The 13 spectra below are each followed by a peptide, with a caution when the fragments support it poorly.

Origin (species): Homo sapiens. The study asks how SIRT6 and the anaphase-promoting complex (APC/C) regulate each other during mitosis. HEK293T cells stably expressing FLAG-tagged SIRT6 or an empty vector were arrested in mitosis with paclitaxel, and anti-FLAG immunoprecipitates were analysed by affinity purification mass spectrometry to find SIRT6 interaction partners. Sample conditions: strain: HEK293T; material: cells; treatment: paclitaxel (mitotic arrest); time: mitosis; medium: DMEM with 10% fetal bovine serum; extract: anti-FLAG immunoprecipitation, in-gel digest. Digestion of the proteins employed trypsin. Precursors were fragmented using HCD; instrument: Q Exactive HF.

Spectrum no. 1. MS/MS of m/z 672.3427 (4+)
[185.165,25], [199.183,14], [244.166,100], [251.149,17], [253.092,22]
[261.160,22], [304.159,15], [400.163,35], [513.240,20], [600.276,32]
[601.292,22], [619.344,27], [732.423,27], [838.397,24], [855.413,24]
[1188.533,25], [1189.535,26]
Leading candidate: DHFISPSAFGEILYNNFLFDIPK selected as M+2 (confidence 85%)
Molecular formula: C129H182N28O35
Monoisotopic mass: 2683.3322 Da
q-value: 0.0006
Precursor neutral mass: 2685.342 Da (M+2 peak)
Stretches of unproven order: D1-H2, P6-A8, F9-E11, I12-F17, F19-I21, P22-K23
Labelled peaks: y2 (244.166), b2 (253.092), int FI (261.160), b3 (400.163), b4 (513.240), b5 (600.276), y5 (619.344), y6 (732.423), b8 (855.413), b11 (1188.533), b11 isotope (1189.535)

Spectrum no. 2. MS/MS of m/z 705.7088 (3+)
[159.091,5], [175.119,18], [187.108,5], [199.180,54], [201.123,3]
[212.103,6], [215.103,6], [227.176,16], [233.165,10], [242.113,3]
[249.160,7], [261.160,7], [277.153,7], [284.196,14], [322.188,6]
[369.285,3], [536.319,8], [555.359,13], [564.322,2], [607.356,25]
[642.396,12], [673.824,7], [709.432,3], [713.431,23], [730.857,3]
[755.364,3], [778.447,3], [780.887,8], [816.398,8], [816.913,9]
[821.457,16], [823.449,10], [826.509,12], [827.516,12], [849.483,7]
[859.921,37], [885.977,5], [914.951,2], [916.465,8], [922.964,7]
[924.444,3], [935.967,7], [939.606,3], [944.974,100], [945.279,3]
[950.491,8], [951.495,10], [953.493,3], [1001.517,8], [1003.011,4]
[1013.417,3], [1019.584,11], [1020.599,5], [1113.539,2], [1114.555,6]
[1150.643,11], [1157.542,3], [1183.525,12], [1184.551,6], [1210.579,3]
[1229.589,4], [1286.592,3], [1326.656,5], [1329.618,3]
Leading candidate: none found
Precursor neutral mass: 2114.105 Da

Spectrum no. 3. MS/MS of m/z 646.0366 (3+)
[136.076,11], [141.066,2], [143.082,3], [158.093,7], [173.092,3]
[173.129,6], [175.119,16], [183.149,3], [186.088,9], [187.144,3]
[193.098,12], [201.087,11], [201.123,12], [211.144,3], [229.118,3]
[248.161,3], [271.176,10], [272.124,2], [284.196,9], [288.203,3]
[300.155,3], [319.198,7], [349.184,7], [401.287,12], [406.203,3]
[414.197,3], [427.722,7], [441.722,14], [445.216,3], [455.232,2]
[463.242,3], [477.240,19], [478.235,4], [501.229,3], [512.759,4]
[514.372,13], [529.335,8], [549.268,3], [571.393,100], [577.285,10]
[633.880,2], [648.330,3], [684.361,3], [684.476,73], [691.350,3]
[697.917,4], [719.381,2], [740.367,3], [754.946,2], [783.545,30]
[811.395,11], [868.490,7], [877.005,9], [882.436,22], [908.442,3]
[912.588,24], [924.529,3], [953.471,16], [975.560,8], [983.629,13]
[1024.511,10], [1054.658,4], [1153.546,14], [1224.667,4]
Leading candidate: YK[Carbamidomethyl]EVYAAAAEVLGLILR (confidence 40%) / [Carbamidomethyl]-YKEVYAAAAEVLGLILR (confidence 30%)
Precursor neutral mass: 1935.088 Da
Labelled peaks for the leading candidate: imm Y (136.076), int AA (143.082), y1-NH3 (158.093), int AE-CO (173.092), y1 (175.119), int AE (201.087), int EV-CO (201.123), int EV (229.118), y2-NH3 (271.176), int AAE (272.124), int LGL (284.196), y2 (288.203), int AEV (300.155), b2 (349.184), y3 (401.287), b6²⁺ (406.203), b7²⁺ (441.722), b8²⁺ (477.240), b3 (478.235), b9²⁺ (512.759), y4 (514.372), y5 (571.393), b10²⁺ (577.285), y6 (684.476), b5 (740.367), y7 (783.545), b6 (811.395), b7 (882.436), y8 (912.588), b8 (953.471), y9 (983.629), b9 (1024.511), y10 (1054.658), b10 (1153.546)

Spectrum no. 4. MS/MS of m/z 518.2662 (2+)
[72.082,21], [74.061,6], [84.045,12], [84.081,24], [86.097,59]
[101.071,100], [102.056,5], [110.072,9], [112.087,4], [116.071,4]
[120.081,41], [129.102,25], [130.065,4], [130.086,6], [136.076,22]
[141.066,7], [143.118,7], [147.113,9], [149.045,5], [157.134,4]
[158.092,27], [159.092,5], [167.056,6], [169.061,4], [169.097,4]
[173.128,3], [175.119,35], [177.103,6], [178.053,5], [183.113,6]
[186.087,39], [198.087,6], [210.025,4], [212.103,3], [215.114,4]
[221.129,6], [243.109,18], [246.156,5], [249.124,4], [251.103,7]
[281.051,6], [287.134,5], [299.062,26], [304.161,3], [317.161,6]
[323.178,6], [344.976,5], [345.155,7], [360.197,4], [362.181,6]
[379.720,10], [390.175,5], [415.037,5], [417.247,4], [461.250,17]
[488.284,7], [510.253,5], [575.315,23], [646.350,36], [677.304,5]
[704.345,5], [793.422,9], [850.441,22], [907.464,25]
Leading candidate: [Carbamidomethyl]-AGGFASALER (confidence 85%)
Molecular formula: C44H70N14O15
Monoisotopic mass: 1034.5145 Da
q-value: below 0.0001
Precursor neutral mass: 1034.518 Da
Stretches of unproven order: none
Labelled peaks: imm E-H2O (84.045), imm L/I (86.097), a1 (101.071), imm E (102.056), imm R-NH3 (112.087), imm F (120.081), a2 (158.092), y1 (175.119), b2 (186.087), a3 (215.114), b3 (243.109), y2-NH3 (287.134), y2 (304.161), a4 (362.181), b4 (390.175), y3 (417.247), y4 (488.284), y5 (575.315), y6 (646.350), y7 (793.422), y8 (850.441), y9 (907.464)

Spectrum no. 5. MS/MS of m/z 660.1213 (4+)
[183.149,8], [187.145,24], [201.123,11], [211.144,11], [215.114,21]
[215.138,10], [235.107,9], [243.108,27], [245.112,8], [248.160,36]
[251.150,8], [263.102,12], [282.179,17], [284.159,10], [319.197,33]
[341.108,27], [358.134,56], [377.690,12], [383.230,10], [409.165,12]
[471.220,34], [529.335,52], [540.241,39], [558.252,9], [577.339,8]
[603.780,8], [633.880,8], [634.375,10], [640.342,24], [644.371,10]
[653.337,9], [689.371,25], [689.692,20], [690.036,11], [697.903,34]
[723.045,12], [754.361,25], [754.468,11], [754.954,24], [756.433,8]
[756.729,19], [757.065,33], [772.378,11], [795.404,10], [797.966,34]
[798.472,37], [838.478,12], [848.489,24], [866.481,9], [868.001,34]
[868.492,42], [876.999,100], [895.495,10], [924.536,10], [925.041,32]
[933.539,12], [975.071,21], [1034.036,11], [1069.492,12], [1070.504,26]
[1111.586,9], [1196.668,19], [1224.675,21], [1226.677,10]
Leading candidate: [Carbamidomethyl]-NADLSITLGTSLQIRPSGNLPLATK (confidence 75%)
Precursor neutral mass: 2636.456 Da
Labelled peaks: int LP-CO (183.149), int IT-CO (187.145), int LS (201.123), int LP (211.144), a2 (215.114), int IT (215.138), b2 (243.108), y2 (248.160), int PLA (282.179), y3 (319.197), b3-NH3 (341.108), b3 (358.134), int PLAT (383.230), b4 (471.220), y5 (529.335), b5-H2O (540.241), b5 (558.252), y11²⁺ (577.339), y12²⁺ (633.880), y13²⁺ (697.903), b7-H2O (754.361), b7 (772.378), y15²⁺ (797.966), y15²⁺ isotope (798.472), y16²⁺ (848.489), y17-H2O²⁺ (868.001), y17-NH3²⁺ (868.492), y17²⁺ (876.999), y18-H2O²⁺ (924.536), y18-NH3²⁺ (925.041), y18²⁺ (933.539), y19-H2O²⁺ (975.071), y24-H2O²⁺ (1224.675)

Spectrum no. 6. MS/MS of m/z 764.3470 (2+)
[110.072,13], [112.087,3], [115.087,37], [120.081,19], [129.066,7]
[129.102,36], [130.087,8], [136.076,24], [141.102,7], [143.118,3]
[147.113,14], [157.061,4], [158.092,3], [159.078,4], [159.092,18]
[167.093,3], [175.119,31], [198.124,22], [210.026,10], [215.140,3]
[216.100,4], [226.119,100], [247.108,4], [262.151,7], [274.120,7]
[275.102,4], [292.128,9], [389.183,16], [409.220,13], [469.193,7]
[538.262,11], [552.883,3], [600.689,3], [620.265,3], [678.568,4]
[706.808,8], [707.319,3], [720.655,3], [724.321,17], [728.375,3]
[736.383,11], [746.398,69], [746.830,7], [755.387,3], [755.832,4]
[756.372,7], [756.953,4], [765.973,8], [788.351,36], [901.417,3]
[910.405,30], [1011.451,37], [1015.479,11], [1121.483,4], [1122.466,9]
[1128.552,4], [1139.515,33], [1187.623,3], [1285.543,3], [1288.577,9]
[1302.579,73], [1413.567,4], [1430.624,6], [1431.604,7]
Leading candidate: PQYQTWE[Carbamidomethyl]EFSR (confidence 75%)
Precursor neutral mass: 1526.679 Da
Labelled peaks: imm R-NH3 (112.087), imm F (120.081), imm Y (136.076), y1-NH3 (158.092), imm W (159.092), y1 (175.119), a2 (198.124), b2 (226.119), y2 (262.151), int QY (292.128), b3 (389.183), y3 (409.220), y4 (538.262), y10-H2O²⁺ (706.808), y5 (724.321), precursor-NH3²⁺ (755.832), y6 (910.405), y7 (1011.451), y8 (1139.515), y9-NH3 (1285.543), y9 (1302.579), y10 (1430.624)

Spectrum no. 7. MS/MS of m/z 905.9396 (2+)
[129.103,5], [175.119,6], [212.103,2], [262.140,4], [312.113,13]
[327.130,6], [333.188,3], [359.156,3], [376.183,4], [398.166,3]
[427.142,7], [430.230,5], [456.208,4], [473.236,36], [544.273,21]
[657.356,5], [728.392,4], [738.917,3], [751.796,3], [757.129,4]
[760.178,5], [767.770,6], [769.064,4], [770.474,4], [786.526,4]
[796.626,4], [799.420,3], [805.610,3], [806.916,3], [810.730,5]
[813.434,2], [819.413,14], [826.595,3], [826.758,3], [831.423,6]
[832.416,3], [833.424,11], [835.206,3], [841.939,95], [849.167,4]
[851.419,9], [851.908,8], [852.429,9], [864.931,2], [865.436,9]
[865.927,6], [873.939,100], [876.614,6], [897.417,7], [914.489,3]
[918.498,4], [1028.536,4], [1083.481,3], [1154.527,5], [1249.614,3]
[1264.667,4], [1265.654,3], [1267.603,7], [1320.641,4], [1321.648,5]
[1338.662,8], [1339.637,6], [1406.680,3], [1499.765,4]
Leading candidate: C[Propionamide]HDKDINSVAIAPNDK (confidence 75%)
Precursor neutral mass: 1809.865 Da
Labelled peaks: y1-H2O (129.103), y2 (262.140), b2 (312.113), int PND (327.130), y3-NH3 (359.156), y3 (376.183), int APND (398.166), b3 (427.142), y4-NH3 (456.208), y4 (473.236), y5 (544.273), y6 (657.356), y7 (728.392), precursor-NH3²⁺ (897.417), y9 (914.489), y10 (1028.536), b9 (1083.481), b10 (1154.527), b11-H2O (1249.614), b11 (1267.603), b12-H2O (1320.641), b12-H2O isotope (1321.648), b12 (1338.662), y14 (1499.765)

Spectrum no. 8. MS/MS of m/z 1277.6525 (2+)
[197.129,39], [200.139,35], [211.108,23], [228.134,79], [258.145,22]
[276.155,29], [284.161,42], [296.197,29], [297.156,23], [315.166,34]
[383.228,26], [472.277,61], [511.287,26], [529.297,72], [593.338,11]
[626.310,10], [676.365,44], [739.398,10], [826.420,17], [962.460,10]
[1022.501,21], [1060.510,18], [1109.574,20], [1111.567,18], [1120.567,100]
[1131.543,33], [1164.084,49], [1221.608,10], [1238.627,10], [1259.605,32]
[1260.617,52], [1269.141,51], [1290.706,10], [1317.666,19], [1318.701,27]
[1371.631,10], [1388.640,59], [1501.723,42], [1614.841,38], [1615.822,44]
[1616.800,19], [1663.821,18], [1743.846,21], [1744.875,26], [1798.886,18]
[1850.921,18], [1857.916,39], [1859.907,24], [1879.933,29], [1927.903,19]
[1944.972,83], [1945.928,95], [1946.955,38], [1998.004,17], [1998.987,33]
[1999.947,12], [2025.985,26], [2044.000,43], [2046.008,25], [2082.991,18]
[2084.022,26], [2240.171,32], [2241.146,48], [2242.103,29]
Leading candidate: NLSPVVSNELLEQAFSQFGPVEK and a sodium ion in place of a proton (+21.982 Da), position not fixed by the fragments (confidence 90%)
Precursor neutral mass: 2553.290 Da
Labelled peaks: int PV (197.129), a2 (200.139), b2-NH3 (211.108), b2 (228.134), y2-H2O (258.145), y2 (276.155), int SPV (284.161), int PVV (296.197), b3-H2O (297.156), b3 (315.166), int SPVV (383.228), y4 (472.277), b5 (511.287), y5 (529.297), b6-NH3 (593.338), int PVVSNE (626.310), y6 (676.365), y18²⁺ (1022.501), y10 (1109.574), y20-H2O²⁺ (1111.567), y20²⁺ (1120.567), y21²⁺ (1164.084), precursor-NH3²⁺ (1269.141), b12 (1317.666), y12-NH3 (1371.631), y12 (1388.640), y13 (1501.723), b15 (1663.821), y15 (1743.846), y16 (1857.916), y17-NH3 (1927.903), a18 (1998.004), b18 (2025.985), y18 (2044.000), b19 (2082.991)

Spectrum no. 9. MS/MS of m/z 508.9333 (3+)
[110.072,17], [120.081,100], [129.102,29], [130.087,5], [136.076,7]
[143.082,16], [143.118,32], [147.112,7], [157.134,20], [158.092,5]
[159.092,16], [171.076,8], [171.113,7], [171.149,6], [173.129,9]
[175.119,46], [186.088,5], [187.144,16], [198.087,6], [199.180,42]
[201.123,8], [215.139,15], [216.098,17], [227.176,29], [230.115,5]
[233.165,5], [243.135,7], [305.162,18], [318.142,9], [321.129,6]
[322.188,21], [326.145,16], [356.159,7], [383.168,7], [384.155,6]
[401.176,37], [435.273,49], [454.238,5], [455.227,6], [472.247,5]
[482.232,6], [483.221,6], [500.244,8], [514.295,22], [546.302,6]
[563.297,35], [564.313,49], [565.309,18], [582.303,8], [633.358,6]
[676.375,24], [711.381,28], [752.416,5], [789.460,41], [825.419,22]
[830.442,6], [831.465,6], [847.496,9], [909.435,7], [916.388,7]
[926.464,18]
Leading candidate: [Carbamidomethyl]-GTQGVVTNFEIFR (confidence 70%)
Precursor neutral mass: 1523.778 Da
Labelled peaks: imm F (120.081), y1-NH3 (158.092), int VT-CO (173.129), y1 (175.119), int QG (186.088), b2-H2O (198.087), int VT (201.123), int EI-CO (215.139), b2 (216.098), int TQ (230.115), int EI (243.135), y2-NH3 (305.162), y2 (322.188), b3-H2O (326.145), b4-H2O (383.168), b4-NH3 (384.155), b4 (401.176), y3 (435.273), y7-NH3²⁺ (455.227), a5 (472.247), b5-H2O (482.232), b5-NH3 (483.221), b5 (500.244), y4-H2O (546.302), y4 (564.313), y10-H2O²⁺ (582.303), y5 (711.381), y6 (825.419), y7-NH3 (909.435), y7 (926.464)

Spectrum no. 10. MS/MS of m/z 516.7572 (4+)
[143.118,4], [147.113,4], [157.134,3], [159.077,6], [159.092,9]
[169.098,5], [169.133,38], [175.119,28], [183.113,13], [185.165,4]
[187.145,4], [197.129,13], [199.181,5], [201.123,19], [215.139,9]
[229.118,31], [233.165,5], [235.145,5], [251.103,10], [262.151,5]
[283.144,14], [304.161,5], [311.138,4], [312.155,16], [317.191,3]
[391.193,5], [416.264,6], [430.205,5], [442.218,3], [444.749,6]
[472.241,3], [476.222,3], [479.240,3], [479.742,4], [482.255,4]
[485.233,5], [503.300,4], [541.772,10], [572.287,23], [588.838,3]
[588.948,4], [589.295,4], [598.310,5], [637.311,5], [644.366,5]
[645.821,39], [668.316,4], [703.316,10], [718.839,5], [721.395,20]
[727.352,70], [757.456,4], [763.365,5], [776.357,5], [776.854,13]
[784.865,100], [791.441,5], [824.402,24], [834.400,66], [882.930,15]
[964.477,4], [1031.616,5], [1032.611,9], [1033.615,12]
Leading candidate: LDAPVDYFYRPETQH[Carbamidomethyl]R (confidence 65%)
Precursor neutral mass: 2063.000 Da
Labelled peaks: int AP (169.098), int PV-CO (169.133), y1 (175.119), int PV (197.129), a2 (201.123), b2 (229.118), int YF-CO (283.144), int YF (311.138), int PVD (312.155), y10³⁺ (485.233), y8²⁺ (572.287), y13³⁺ (588.948), y4 (598.310), y9-NH3²⁺ (637.311), y9²⁺ (645.821), y10-NH3²⁺ (718.839), y5 (727.352), y11-NH3²⁺ (776.357), y11²⁺ (784.865), y6 (824.402), y12²⁺ (834.400), y13²⁺ (882.930)

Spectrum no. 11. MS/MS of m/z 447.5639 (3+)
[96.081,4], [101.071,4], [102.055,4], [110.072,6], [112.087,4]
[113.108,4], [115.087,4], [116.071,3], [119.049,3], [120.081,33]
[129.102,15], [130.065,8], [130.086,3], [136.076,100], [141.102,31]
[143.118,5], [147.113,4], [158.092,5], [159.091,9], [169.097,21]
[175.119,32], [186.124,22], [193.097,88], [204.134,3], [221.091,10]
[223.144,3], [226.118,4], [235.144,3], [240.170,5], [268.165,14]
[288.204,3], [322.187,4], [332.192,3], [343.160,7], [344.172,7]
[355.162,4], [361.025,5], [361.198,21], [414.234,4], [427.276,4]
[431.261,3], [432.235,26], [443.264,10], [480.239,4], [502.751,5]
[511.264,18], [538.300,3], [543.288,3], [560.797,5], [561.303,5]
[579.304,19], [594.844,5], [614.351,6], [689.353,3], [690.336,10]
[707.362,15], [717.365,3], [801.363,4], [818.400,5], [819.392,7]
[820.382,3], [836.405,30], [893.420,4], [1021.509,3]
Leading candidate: GYVK[Carbamidomethyl]EQFAWR (confidence 75%)
Precursor neutral mass: 1339.670 Da
Labelled peaks: imm Q (101.071), imm E (102.055), imm R-NH3 (112.087), imm F (120.081), imm Y (136.076), y1-NH3 (158.092), imm W (159.091), y1 (175.119), a2 (193.097), b2 (221.091), y2-NH3 (344.172), y2 (361.198), int VK[Carbamidomethyl]E (414.234), y3 (432.235), y7-NH3²⁺ (502.751), y7²⁺ (511.264), y8²⁺ (560.797), y8²⁺ isotope (561.303), y4 (579.304), y5-NH3 (690.336), y5 (707.362), y6-H2O (818.400), y6 (836.405)

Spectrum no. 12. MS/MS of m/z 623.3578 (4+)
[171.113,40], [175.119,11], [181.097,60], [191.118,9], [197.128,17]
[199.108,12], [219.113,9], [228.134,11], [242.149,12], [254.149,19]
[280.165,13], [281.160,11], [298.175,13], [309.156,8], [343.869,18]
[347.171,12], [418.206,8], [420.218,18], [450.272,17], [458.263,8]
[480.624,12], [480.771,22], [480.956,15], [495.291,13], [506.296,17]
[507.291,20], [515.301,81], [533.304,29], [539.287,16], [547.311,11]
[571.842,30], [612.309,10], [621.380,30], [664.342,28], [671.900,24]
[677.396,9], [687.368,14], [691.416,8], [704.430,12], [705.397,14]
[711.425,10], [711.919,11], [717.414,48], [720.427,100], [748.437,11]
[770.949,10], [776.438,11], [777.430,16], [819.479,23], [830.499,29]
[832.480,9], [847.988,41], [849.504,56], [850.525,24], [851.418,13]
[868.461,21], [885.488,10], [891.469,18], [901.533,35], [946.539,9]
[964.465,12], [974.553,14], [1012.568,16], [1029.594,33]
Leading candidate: unknown
Precursor neutral mass: 2489.402 Da

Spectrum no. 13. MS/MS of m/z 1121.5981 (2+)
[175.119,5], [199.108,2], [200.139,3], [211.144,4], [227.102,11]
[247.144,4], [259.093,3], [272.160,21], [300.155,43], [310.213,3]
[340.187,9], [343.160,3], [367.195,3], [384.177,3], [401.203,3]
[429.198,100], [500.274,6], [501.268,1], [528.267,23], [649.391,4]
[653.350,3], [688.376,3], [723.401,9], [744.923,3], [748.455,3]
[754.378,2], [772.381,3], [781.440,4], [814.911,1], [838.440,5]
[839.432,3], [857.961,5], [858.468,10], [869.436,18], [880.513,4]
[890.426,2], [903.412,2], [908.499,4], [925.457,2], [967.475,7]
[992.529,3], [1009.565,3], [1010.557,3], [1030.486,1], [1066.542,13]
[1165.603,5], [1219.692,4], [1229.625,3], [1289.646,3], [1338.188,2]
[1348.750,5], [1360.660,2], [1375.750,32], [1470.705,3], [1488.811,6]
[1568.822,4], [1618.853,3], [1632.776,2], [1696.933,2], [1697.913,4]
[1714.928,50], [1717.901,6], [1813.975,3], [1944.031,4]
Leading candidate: [Carbamidomethyl]-IEEVPELPLVVEDKVEGYK (confidence 70%)
Precursor neutral mass: 2241.182 Da
Labelled peaks: int PE-CO (199.108), int LP (211.144), int PE (227.102), int EE (259.093), a2 (272.160), b2 (300.155), int PLV (310.213), int PEL (340.187), y3 (367.195), a3 (401.203), b3 (429.198), a4 (500.274), b4 (528.267), int PELPLV (649.391), int PLVVED (653.350), y12²⁺ (688.376), y6 (723.401), y13²⁺ (744.923), y7 (838.440), y15²⁺ (857.961), y15²⁺ isotope (858.468), y8 (967.475), y9 (1066.542), y10 (1165.603), y12 (1375.750), y13 (1488.811), y15-H2O (1696.933), y15-NH3 (1697.913), y15 (1714.928), y16 (1813.975)